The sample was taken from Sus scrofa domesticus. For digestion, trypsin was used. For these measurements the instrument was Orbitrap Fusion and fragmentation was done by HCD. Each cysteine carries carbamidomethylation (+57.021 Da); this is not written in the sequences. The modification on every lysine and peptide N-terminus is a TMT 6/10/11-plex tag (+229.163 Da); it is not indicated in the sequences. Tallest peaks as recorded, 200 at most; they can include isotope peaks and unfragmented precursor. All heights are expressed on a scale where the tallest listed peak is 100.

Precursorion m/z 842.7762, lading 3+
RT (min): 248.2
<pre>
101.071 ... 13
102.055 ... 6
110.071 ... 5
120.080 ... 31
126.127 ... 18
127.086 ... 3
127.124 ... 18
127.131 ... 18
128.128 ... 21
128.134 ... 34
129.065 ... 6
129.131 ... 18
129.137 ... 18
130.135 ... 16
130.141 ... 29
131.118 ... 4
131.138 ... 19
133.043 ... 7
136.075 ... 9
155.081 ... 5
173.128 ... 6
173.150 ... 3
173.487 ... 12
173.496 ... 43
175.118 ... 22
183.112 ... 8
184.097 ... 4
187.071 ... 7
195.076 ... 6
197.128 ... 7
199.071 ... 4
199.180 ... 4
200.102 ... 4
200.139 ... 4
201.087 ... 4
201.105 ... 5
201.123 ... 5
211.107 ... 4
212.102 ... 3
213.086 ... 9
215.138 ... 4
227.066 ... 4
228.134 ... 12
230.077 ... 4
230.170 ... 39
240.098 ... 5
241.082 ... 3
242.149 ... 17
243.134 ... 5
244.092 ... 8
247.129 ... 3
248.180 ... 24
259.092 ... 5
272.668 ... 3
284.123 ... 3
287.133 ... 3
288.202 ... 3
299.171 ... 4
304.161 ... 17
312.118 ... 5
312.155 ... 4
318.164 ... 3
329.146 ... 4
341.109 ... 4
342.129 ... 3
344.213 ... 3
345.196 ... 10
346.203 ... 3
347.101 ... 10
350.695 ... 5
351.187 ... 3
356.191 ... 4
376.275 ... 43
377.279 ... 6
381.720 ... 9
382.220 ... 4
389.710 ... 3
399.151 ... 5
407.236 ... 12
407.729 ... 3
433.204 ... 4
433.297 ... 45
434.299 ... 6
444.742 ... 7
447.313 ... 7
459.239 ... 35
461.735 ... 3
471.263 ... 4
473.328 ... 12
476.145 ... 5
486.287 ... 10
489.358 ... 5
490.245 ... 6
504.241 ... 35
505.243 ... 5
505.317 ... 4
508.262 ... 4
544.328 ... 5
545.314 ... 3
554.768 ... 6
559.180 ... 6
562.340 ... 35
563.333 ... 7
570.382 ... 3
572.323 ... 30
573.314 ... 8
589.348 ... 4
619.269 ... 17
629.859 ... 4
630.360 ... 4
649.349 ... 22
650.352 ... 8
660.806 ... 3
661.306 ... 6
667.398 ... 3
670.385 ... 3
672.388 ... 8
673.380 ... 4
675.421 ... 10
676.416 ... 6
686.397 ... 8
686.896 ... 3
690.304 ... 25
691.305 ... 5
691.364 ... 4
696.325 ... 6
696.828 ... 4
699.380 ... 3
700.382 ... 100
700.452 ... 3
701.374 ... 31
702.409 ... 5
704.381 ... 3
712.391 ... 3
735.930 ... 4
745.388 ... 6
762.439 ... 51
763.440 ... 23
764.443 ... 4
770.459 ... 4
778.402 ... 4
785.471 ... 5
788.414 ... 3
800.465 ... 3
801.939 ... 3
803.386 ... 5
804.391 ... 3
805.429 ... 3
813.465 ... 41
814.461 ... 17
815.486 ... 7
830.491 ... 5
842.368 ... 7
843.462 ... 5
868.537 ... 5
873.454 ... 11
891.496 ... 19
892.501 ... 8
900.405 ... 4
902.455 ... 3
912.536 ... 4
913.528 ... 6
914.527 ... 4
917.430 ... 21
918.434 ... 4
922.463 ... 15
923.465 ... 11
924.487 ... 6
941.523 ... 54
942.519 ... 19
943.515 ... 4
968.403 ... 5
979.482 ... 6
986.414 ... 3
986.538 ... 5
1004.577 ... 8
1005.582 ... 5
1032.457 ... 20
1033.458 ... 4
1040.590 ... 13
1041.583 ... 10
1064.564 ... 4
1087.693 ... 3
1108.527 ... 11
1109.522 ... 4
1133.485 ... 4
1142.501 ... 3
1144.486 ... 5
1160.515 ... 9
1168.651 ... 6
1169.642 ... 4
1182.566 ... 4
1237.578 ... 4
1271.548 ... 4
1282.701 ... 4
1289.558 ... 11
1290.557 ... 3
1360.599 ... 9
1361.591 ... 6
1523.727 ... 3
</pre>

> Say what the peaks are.
376.275 -> y_1; 433.297 -> y_2; 562.340 -> y_3; 675.421 -> y_4; 891.496 -> y_6; 1004.577 -> y_7; 486.287 -> b_4; 649.349 -> b_5; 762.439 -> b_6; 922.463 -> b_7; 979.482 -> b_8; 1108.527 -> b_9; 1237.578 -> b_10; 544.328 -> y_3-H2O; 545.314 -> y_3-NH3; 272.668 -> y_3-H2O 2+; 200.102 -> int. AGA; 347.101 -> int. CGE; 476.145 -> int. CGEE; 102.055 -> E immonium; 133.043 -> C(cam) immonium; 136.075 -> Y immonium; 230.170 -> tag ion; 126.127 -> reporter; 127.124 -> reporter; 127.131 -> reporter; 128.128 -> reporter; 128.134 -> reporter; 129.131 -> reporter; 129.137 -> reporter; 130.135 -> reporter; 130.141 -> reporter; 131.138 -> reporter; 377.279 -> y_1 13C; 434.299 -> y_2 13C; 650.352 -> b_5 13C; 763.440 -> b_6 13C; 764.443 -> b_6 13C2; 892.501 -> y_6 13C; 923.465 -> b_7 13C; 1005.582 -> y_7 13C; 1109.522 -> b_9 13C

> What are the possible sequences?
GAGAYICGEETALIESIEGK, 0.99
Probable co-eluting peptide: NDLQLQVQAEQDNLADAEER [z=3] - 175.118 -> y_1; 304.161 -> y_2; 433.204 -> y_3; 459.239 -> b_2; 504.241 -> y_4; 572.323 -> b_3; 619.269 -> y_5; 690.304 -> y_6; 700.382 -> b_4; 803.386 -> y_7; 813.465 -> b_5; 917.430 -> y_8; 941.523 -> b_6; 1032.457 -> y_9; 1040.590 -> b_7; 1160.515 -> y_10; 1168.651 -> b_8; 1289.558 -> y_11; 1360.599 -> y_12